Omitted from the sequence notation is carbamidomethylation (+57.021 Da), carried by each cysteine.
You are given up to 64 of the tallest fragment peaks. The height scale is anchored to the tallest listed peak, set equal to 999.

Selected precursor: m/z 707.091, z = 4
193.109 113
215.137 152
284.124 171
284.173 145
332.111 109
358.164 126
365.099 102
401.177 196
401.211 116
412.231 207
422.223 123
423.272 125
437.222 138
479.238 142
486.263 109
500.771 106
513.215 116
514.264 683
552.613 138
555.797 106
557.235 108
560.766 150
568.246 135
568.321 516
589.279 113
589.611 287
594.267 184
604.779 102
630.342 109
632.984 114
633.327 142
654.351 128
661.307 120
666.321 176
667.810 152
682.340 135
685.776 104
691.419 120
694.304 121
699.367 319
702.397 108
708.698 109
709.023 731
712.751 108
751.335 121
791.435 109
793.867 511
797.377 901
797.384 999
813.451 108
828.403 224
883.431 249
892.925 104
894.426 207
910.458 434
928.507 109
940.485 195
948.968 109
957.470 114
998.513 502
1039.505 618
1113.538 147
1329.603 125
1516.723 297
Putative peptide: REDLPADLEVTAWTDDGEIMGVQHK, probability 99%
Chemical formula: C121H189N33O43S | Cleavages seen: 14 of 24 | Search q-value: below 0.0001 | Measured neutral mass: 2824.335 Da | Order taken from the database: R1-D3, P5-A6, V10-T11, A12-W13, T14-D15, G17-I19, G21-V22, H24-K25
Peak annotations: int(PAD) = 284.124 | y2 = 284.173 | int(TDD) = 332.111 | int(EDL) = 358.164 | b3 = 401.177 | y3 = 412.231 | a4 = 486.263 | b4 = 514.264 | y5 = 568.321 | b6 = 682.340 | y6 = 699.367 | y14^2 = 793.867 | b7 = 797.377 | b8 = 910.458 | y9 = 998.513 | b9 = 1039.505 | y10 = 1113.538 | y12 = 1329.603

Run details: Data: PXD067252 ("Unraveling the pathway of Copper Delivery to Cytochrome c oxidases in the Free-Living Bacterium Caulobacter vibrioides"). organism=Caulobacter vibrioides NA1000. Recorded for this sample: strain: NA1000; material: whole cells. Digestion was done with trypsin. The spectra were recorded on timsTOF Pro.